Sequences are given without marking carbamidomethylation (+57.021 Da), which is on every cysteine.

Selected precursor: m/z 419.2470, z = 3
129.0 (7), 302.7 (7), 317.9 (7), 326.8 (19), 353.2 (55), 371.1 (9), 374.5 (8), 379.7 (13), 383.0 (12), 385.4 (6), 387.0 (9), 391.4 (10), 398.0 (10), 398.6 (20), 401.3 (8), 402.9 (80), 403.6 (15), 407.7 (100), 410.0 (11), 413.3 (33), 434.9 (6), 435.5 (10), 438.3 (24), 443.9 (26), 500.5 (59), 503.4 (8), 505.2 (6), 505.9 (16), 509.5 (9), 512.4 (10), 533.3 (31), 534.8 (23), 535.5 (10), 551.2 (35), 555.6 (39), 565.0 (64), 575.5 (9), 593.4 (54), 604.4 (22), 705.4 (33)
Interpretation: KVPIITADEAAK (prob. 0.90)
Chemical formula: C56H98N14O18
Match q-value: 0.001
Protein match: Acetate CoA-transferase YdiF (ydiF, A0A136WE04)
Organism: Anaerotignum neopropionicum
Measured neutral mass: 1254.719 Da
Order not fixed by the main ion series: K1-I4, D8-A11
Fragment assignments: [(533.3, "y5"), (604.4, "y6"), (302.7, "y6(2+)"), (705.4, "y7"), (353.2, "y7(2+)"), (410.0, "y8(2+)"), (438.3, "b4"), (326.8, "b6(2+)"), (555.6, "b11(2+)"), (505.9, "y10-H2O(2+)"), (317.9, "b6-H2O(2+)"), (413.3, "prec-H2O(3+)")]

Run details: Organisms in this study: Acetobacterium wieringae and Anaerotignum neopropionicum DSM 3847. Sample conditions: strain: Acetobacterium wieringae strain JM + Anaerotignum neopropionicum DSM 3847; material: cell pellet; treatment: carbon monoxide with 20 mM acetate; medium: basal medium with 1 mM formate, 0.1 g/L yeast extract, 20 mM acetate, CO/N2/CO2 (50:30:20) headspace; time: day 15; extract: SDS lysate, in-gel trypsin digest; fraction: gel slice 1. The sample was digested using trypsin. Instrument: LTQ Orbitrap, CID. Fragment m/z values are accurate only to about 0.5.